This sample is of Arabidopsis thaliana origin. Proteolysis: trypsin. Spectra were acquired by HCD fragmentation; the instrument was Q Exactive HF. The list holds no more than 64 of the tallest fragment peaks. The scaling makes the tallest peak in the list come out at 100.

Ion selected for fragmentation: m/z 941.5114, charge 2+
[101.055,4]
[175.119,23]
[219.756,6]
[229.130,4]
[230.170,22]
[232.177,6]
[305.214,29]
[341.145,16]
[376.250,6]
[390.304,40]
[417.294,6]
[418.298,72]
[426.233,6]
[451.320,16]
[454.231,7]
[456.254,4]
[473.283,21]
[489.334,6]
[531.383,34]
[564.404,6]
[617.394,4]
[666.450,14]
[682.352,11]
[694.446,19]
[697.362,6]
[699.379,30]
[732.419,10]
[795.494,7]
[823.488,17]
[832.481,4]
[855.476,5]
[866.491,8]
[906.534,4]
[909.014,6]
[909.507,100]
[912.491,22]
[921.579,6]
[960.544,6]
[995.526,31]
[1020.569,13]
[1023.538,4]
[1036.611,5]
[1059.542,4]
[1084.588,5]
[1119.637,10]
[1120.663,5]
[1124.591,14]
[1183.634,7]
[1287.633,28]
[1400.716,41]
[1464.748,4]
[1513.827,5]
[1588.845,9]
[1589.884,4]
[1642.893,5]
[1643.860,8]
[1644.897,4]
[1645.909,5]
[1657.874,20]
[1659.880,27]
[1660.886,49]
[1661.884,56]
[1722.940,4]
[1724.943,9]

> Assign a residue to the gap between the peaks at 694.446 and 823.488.
Measured gap 129.042 versus residue mass 129.043: a match to glutamate (E).

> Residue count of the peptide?
It contains 14 residues.

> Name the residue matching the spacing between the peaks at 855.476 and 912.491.
The separation is 57.015, consistent with glycine (G) at residue mass 57.021.

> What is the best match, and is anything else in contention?
[TMTpro]-ILYEM[Oxidation]GGVPENIAR, firm, 99%

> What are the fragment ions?
precursor-CH4SO^2 = 909.507 | b1 = 418.298 | y13-CH4SO = 1400.716 | a1 = 390.304 | b2 = 531.383 | y10-CH4SO = 995.526 | y6 = 699.379 | intact tag = 305.214 | y12-CH4SO = 1287.633 | y1 = 175.119 | y9 = 912.491 | y4 = 473.283 | b3 = 694.446 | b4 = 823.488 | int. PEN = 341.145 | a3 = 666.450 | b7-CH4SO = 1020.569 | y6-NH3 = 682.352 | b8-CH4SO = 1119.637 | a4 = 795.494 | int. PENI = 454.231 | b8 = 1183.634 | y8 = 855.476 | y4-NH3 = 456.254 | y2-NH3 = 229.130

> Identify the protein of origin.
Large ribosomal subunit protein uL16c (rpl16, P56793), residues 102 to 115.